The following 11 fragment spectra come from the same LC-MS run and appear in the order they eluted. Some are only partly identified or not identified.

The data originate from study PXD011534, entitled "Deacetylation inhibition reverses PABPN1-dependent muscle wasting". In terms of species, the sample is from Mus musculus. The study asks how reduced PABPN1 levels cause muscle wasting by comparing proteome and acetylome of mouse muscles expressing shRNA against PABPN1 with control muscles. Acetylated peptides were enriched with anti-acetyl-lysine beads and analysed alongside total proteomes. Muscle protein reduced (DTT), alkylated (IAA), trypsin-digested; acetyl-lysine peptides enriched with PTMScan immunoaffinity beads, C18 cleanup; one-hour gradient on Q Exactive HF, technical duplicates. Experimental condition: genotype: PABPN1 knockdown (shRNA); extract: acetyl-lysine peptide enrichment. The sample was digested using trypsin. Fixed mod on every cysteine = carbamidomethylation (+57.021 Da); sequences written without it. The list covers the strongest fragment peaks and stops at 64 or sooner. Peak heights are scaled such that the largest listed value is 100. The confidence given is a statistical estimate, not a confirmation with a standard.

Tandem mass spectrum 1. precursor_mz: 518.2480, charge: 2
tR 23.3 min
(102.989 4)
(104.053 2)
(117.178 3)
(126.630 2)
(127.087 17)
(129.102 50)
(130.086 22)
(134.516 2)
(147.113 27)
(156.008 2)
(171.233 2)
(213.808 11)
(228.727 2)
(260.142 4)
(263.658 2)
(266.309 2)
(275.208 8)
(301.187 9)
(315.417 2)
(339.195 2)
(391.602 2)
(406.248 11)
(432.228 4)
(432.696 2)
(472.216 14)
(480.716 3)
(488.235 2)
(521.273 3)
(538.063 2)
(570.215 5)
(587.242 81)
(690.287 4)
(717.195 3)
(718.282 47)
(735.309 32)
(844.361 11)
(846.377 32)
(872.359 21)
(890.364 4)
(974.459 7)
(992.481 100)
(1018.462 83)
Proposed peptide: RAEDDMK[Acetyl]K picked at isotope +1
Confidence: leaning
Peak labels: [(147.113, "y1 +K"), (472.216, "b4"), (587.242, "b5 +D"), (718.282, "b6 +M"), (129.102, "y1-H2O"), (130.086, "y1-NH3"), (570.215, "b5-NH3"), (690.287, "a6"), (104.053, "imm. M")]

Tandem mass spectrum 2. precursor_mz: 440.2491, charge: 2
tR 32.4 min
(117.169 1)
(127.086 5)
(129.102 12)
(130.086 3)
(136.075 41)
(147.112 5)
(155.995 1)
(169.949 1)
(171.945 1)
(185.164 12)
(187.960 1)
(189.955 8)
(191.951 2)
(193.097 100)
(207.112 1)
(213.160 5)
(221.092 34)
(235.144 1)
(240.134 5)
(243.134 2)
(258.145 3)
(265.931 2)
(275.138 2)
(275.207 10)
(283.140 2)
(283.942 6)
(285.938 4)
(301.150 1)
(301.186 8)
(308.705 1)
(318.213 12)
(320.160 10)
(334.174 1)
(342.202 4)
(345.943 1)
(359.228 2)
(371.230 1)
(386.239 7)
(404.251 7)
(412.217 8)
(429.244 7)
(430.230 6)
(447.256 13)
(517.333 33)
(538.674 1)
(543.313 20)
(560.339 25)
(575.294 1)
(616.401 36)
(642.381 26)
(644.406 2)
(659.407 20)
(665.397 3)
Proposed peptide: GYVIEK[Carbamyl]K
Confidence: fairly confident
Bonds covered: 5 of 6
Peak labels: [(147.112, "y1 +K"), (318.213, "y2 +K[Carbamyl]"), (447.256, "y3 +E"), (560.339, "y4 +I"), (659.407, "y5 +V"), (221.092, "b2 +GY"), (320.160, "b3 +V"), (129.102, "y1-H2O"), (130.086, "y1-NH3"), (301.186, "y2-NH3"), (429.244, "y3-H2O"), (430.230, "y3-NH3"), (543.313, "y4-NH3"), (642.381, "y5-NH3"), (193.097, "a2"), (185.164, "VI-CO internal"), (213.160, "VI internal"), (243.134, "IE internal"), (283.140, "EK[Carbamyl]-H2O internal"), (301.150, "EK[Carbamyl] internal"), (342.202, "VIE internal"), (136.075, "imm. Y")]

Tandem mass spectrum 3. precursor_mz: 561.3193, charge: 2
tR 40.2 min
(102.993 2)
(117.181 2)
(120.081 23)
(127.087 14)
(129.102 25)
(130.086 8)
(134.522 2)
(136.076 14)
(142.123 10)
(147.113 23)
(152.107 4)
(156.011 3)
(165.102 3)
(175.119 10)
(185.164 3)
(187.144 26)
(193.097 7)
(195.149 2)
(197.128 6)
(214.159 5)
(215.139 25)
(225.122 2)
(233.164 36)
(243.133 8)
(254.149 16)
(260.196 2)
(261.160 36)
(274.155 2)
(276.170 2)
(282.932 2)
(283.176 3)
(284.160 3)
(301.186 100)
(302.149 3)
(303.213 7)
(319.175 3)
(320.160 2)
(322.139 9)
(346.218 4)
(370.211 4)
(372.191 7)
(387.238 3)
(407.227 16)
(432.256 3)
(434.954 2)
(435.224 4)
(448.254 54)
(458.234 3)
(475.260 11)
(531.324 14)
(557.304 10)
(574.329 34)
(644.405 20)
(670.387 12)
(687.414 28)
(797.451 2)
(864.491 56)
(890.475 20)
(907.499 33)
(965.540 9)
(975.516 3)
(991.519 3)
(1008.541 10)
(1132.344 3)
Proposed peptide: LTGYIVEK[Carbamyl]R
Confidence: doubtful
Lower-ranked matches: ITGYLVEK[Carbamyl]R (doubtful); ITGYIVEK[Carbamyl]R (doubtful)
The I/L forms fit the peaks equally well.
Peak labels under the best match: [(175.119, "y1 +R"), (346.218, "y2 +K[Carbamyl]"), (475.260, "y3 +E"), (574.329, "y4 +V"), (687.414, "y5 +I"), (907.499, "y7 +GY"), (1008.541, "y8 +T"), (215.139, "b2 +LT"), (435.224, "b4 +GY"), (458.234, "y3-NH3"), (557.304, "y4-NH3"), (670.387, "y5-NH3"), (890.475, "y7-NH3"), (991.519, "y8-NH3"), (197.128, "b2-H2O"), (254.149, "b3-H2O"), (187.144, "a2"), (407.227, "a4"), (322.139, "TGY internal"), (136.076, "imm. Y")]

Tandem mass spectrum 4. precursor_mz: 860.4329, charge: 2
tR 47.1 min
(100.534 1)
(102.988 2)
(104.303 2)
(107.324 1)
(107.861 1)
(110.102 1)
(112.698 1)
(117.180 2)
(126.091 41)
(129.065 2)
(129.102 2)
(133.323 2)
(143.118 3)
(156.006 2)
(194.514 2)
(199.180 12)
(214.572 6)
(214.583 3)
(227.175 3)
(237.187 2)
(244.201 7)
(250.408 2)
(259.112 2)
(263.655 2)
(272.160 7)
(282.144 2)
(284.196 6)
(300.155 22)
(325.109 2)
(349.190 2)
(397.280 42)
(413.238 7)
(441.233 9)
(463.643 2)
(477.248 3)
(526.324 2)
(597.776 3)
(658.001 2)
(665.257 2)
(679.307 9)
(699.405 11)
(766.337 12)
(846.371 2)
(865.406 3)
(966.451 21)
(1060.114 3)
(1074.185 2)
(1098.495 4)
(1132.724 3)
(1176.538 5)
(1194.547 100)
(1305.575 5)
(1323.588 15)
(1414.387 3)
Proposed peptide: LLK[Acetyl]EPMTVSSDQMAK
Confidence: confident
Bonds covered: 9 of 14
Peak labels: [(349.190, "y3 +MAK"), (477.248, "y4 +Q"), (679.307, "y6 +SD"), (766.337, "y7 +S"), (865.406, "y8 +V"), (966.451, "y9 +T"), (1194.547, "y11 +PM"), (597.776, "y11++"), (1323.588, "y12 +E"), (227.175, "b2 +LL"), (397.280, "b3 +K[Acetyl]"), (526.324, "b4 +E"), (129.102, "y1-H2O"), (1176.538, "y11-H2O"), (1305.575, "y12-H2O"), (199.180, "a2"), (272.160, "K[Acetyl]E-CO internal"), (282.144, "K[Acetyl]E-H2O internal"), (284.196, "LK[Acetyl] internal"), (300.155, "K[Acetyl]E internal"), (413.238, "LK[Acetyl]E internal"), (126.091, "imm. K(ac)-NH3"), (143.118, "imm. K(ac)")]

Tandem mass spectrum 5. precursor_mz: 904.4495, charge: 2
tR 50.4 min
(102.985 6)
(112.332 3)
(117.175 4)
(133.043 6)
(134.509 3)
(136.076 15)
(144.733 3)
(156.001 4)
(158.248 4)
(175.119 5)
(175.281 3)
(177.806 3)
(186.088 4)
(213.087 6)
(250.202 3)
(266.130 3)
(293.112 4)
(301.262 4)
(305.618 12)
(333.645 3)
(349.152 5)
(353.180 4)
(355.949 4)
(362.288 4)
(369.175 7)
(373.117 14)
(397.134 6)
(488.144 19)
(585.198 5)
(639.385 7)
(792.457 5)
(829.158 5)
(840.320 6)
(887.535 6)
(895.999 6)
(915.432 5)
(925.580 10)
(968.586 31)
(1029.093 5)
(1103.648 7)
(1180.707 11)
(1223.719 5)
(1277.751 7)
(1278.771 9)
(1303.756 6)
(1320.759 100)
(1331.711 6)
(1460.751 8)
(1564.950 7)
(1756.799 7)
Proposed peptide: DPCDPPGTPEAIIVK[Carbamyl]R
Confidence: doubtful
Peak labels: [(175.119, "y1 +R"), (968.586, "y8"), (1223.719, "y11 +PGT"), (1320.759, "y12 +P"), (213.087, "b2 +DP"), (373.117, "b3 +C"), (488.144, "b4 +D"), (585.198, "b5 +P"), (840.320, "b8 +PGT"), (353.180, "PPGT internal"), (133.043, "imm. C(cam)")]

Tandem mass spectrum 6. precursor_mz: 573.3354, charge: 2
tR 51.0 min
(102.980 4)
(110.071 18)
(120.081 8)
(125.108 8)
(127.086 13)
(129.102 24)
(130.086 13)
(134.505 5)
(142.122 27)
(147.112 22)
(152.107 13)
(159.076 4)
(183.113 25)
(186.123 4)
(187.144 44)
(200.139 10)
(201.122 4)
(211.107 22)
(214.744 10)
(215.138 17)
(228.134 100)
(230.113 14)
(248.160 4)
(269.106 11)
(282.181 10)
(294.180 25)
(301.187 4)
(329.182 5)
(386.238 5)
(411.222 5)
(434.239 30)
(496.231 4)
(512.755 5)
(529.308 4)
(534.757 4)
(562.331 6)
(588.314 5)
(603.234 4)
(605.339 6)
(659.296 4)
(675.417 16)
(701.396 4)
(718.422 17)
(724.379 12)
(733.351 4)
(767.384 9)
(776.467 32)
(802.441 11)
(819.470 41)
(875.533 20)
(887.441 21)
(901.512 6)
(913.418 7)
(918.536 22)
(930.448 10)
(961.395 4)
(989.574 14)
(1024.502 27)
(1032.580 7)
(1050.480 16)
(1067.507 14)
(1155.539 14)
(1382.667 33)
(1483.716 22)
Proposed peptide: LNVTLK[Carbamyl]WTK
Confidence: fairly confident
Bonds covered: 8 of 8
Peak labels: [(147.112, "y1 +K"), (248.160, "y2 +T"), (434.239, "y3 +W"), (605.339, "y4 +K[Carbamyl]"), (718.422, "y5 +L"), (819.470, "y6 +T"), (918.536, "y7 +V"), (1032.580, "y8 +N"), (228.134, "b2 +LN"), (129.102, "y1-H2O"), (130.086, "y1-NH3"), (588.314, "y4-NH3"), (701.396, "y5-NH3"), (802.441, "y6-NH3"), (901.512, "y7-NH3"), (211.107, "b2-NH3"), (411.222, "b4-NH3"), (200.139, "a2"), (386.238, "TLK[Carbamyl] internal")]

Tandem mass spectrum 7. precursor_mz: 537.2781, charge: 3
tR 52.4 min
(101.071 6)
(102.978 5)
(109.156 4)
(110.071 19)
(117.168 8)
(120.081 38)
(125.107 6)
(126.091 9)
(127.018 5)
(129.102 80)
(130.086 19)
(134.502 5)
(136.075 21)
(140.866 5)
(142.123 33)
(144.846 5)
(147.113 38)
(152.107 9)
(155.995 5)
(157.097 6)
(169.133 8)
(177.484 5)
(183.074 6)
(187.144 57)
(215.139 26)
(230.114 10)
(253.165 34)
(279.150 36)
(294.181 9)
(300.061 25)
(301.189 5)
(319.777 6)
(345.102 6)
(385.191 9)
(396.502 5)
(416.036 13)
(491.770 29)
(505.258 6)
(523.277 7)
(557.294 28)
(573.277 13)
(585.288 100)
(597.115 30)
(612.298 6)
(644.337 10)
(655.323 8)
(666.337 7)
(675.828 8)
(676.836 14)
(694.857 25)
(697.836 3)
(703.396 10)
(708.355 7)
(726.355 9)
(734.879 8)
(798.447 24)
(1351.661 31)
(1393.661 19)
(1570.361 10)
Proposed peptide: YRQHPSTFQFK[Acetyl]K picked at isotope +1
Confidence: leaning
Peak labels: [(147.113, "y1 +K"), (585.288, "b4"), (385.191, "b6++ +PS"), (573.277, "b9++ +TFQ"), (129.102, "y1-H2O"), (130.086, "y1-NH3"), (557.294, "a4"), (101.071, "imm. Q"), (110.071, "imm. H"), (120.081, "imm. F"), (126.091, "imm. K(ac)-NH3"), (136.075, "imm. Y")]

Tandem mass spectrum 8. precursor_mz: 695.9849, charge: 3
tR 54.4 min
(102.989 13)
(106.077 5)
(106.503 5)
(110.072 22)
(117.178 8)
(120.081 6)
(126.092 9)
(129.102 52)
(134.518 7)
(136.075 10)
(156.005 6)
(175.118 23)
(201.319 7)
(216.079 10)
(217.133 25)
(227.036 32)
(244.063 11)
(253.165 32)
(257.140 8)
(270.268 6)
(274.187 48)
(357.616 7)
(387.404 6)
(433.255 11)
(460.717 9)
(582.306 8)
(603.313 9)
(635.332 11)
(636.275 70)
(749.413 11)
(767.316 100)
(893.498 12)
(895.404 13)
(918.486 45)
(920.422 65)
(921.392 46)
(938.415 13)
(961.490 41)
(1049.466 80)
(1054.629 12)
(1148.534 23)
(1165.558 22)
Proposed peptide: LYREGWDEVK[Acetyl]MSCDVR picked at isotope +1
Confidence: confident
Bonds covered: 8 of 15
Peak labels: [(175.118, "y1 +R"), (274.187, "y2 +V"), (636.275, "y5 +SCD"), (767.316, "y6 +M"), (433.255, "b3 +LYR"), (217.133, "b3++"), (920.422, "b7"), (460.717, "b7++"), (1049.466, "b8 +E"), (1148.534, "b9 +V"), (126.092, "imm. K(ac)-NH3"), (136.075, "imm. Y")]

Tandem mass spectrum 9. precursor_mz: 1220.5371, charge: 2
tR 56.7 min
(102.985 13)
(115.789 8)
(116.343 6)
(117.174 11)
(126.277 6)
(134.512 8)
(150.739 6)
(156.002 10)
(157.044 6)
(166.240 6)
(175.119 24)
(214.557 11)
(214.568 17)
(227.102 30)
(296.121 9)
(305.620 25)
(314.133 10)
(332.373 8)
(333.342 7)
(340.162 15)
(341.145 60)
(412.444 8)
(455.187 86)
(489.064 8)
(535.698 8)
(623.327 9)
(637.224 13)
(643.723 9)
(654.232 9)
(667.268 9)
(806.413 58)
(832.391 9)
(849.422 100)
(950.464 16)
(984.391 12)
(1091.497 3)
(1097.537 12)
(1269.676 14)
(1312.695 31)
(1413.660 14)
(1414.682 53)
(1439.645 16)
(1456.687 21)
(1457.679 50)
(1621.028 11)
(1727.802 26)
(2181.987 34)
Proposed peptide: DTPENNPDTPFDFTPENYK[Carbamyl]R
Confidence: doubtful
Peak labels: [(175.119, "y1 +R"), (623.327, "y4 +NYK[Carbamyl]"), (849.422, "y6 +PE"), (950.464, "y7 +T"), (1097.537, "y8 +F"), (1456.687, "y11 +PFD"), (314.133, "b3 +DTP"), (984.391, "b9"), (832.391, "y6-NH3"), (296.121, "b3-H2O"), (654.232, "b6-NH3"), (341.145, "PEN internal"), (455.187, "PENN internal"), (667.268, "PENNPD internal")]

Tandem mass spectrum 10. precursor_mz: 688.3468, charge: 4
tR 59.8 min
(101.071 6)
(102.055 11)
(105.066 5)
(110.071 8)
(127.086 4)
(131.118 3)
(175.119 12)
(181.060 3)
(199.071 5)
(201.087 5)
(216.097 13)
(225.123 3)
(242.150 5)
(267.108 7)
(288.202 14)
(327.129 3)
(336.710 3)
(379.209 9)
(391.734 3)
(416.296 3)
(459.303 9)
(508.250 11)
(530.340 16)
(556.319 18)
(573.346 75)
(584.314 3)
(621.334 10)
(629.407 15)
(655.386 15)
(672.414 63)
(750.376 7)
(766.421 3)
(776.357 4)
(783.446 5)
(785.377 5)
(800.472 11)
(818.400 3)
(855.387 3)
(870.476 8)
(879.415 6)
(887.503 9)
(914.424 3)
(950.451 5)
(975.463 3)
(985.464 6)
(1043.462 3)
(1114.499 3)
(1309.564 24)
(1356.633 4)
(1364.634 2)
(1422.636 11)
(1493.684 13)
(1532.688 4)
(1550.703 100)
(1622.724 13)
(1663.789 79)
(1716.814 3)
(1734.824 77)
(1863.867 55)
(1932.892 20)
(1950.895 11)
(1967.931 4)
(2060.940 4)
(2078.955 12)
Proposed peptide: IQHELEEAEERADIAESQVNK[Carbamyl]LR
Confidence: tentative
Lower-ranked matches: LQHELEEAEERADIAESQVNK[Carbamyl]LR (tentative)
The I/L forms fit the peaks equally well.
Peak labels under the best match: [(175.119, "y1 +R"), (288.202, "y2 +L"), (459.303, "y3 +K[Carbamyl]"), (573.346, "y4 +N"), (672.414, "y5 +V"), (336.710, "y5++"), (800.472, "y6 +Q"), (887.503, "y7 +S"), (242.150, "b2 +IQ"), (379.209, "b3 +H"), (508.250, "b4 +E"), (621.334, "b5 +L"), (750.376, "b6 +E"), (879.415, "b7 +E"), (950.451, "b8 +A"), (1364.634, "b11 +EER"), (1550.703, "b13 +AD"), (1663.789, "b14 +I"), (1734.824, "b15 +A"), (1863.867, "b16 +E"), (1950.895, "b17 +S"), (2078.955, "b18 +Q"), (556.319, "y4-NH3"), (655.386, "y5-NH3"), (783.446, "y6-NH3"), (870.476, "y7-NH3"), (225.123, "b2-NH3"), (1532.688, "b13-H2O"), (1716.814, "b15-H2O"), (1932.892, "b17-H2O"), (2060.940, "b18-H2O"), (201.087, "EA internal"), (216.097, "SQ internal"), (267.108, "HE internal"), (101.071, "imm. Q"), (102.055, "imm. E"), (110.071, "imm. H")]

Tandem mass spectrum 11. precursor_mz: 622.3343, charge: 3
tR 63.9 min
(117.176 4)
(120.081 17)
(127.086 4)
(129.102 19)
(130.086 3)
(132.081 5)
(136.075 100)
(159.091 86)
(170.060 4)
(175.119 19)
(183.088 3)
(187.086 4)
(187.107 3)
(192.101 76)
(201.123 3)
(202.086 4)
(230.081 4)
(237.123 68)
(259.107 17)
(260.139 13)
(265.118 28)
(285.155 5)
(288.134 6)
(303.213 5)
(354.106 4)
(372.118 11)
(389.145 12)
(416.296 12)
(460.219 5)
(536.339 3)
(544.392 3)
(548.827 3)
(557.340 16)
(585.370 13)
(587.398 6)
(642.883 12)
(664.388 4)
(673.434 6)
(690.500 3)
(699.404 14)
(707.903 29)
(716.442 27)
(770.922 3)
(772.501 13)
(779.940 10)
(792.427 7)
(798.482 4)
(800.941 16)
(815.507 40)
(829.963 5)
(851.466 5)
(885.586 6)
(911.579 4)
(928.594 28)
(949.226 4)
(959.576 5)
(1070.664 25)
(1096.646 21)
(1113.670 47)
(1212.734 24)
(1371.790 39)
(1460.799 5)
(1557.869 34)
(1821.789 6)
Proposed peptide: YTWSDVGQLVEK[Carbamyl]LKR
Confidence: fairly confident
Bonds covered: 13 of 14
Peak labels: [(175.119, "y1 +R"), (303.213, "y2 +K"), (416.296, "y3 +L"), (587.398, "y4 +K[Carbamyl]"), (716.442, "y5 +E"), (815.507, "y6 +V"), (928.594, "y7 +L"), (1113.670, "y9 +GQ"), (557.340, "y9++"), (1212.734, "y10 +V"), (664.388, "y11++ +D"), (707.903, "y12++ +S"), (800.941, "y13++ +W"), (851.466, "y14++ +T"), (265.118, "b2 +YT"), (798.482, "y6-NH3"), (1096.646, "y9-NH3"), (548.827, "y9-NH3++"), (792.427, "y13-NH3++"), (237.123, "a2"), (260.139, "TW-CO internal"), (285.155, "VGQ internal"), (288.134, "TW internal"), (389.145, "WSD internal"), (136.075, "imm. Y"), (159.091, "imm. W")]